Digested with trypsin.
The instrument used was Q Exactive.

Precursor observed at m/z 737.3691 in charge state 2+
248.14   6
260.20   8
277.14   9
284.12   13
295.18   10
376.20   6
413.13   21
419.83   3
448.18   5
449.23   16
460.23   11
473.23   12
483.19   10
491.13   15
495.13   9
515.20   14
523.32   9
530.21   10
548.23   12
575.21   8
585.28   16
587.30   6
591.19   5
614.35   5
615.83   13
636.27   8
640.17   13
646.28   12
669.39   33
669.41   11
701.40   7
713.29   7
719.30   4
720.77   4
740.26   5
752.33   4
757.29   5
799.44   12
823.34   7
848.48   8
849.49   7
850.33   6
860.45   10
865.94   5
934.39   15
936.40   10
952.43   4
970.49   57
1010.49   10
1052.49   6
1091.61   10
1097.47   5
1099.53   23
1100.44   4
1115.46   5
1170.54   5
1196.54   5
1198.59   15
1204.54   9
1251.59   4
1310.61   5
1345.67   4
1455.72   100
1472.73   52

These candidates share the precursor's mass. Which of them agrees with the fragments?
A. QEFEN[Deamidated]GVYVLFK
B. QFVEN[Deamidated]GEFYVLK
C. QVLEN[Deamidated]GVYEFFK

Pick B, QFVEN[Deamidated]GEFYVLK.

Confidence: 0.95
Peak annotations: b8-H2O (934.39), y8 (970.49), b9-H2O (1097.47), y9 (1099.53), b9 (1115.46), b10-H2O (1196.54), y10 (1198.59), y11 (1345.67)